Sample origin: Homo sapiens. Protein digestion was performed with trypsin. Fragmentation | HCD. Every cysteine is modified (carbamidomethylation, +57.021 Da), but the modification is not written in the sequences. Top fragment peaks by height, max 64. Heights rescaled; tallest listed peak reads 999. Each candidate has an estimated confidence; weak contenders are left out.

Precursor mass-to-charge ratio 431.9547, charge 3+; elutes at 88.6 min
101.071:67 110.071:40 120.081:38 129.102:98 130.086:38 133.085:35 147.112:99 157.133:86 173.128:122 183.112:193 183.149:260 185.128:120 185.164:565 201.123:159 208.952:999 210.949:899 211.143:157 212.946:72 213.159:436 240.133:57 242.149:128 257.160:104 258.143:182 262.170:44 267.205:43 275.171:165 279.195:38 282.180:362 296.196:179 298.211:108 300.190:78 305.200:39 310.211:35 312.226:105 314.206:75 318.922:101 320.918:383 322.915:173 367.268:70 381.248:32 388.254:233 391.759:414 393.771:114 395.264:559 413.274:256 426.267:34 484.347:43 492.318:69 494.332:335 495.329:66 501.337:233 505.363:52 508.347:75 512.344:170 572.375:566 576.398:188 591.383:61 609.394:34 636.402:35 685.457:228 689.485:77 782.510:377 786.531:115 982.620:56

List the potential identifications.
VLVTVPLALLQK (prob. 0.99)

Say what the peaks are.
101.071 is imm. Q, 129.102 is y1-H2O, 130.086 is y1-NH3, 147.112 is y1, 157.133 is internal LA-CO, 173.128 is internal VT-CO, 183.112 is internal VT-H2O, 183.149 is internal PL-CO, 185.128 is internal LA, 185.164 is a2, 201.123 is internal VT, 211.143 is internal PL, 213.159 is b2, 242.149 is internal LQ, 257.160 is y2-H2O, 258.143 is y2-NH3, 275.171 is y2, 282.180 is internal PLA, 296.196 is internal LVT-H2O, 298.211 is internal LAL, 300.190 is internal VTV, 310.211 is internal VPL, 312.226 is b3, 314.206 is internal LVT, 381.248 is internal VPLA, 388.254 is y3, 391.759 is y7++, 395.264 is b4-H2O, 413.274 is b4, 426.267 is internal ALLQ, 484.347 is a5, 494.332 is b5-H2O, 501.337 is y4, 508.347 is internal PLALL, 512.344 is b5, 572.375 is y5, 591.383 is b6-H2O, 609.394 is b6, 636.402 is internal PLALLQ, 685.457 is y6, 782.510 is y7, 982.620 is y9

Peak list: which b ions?
b2, b3, b4, b5 and b6.

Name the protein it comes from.
Lysine-specific histone demethylase 2 (KDM1B, Q8NB78), residues 623 to 634.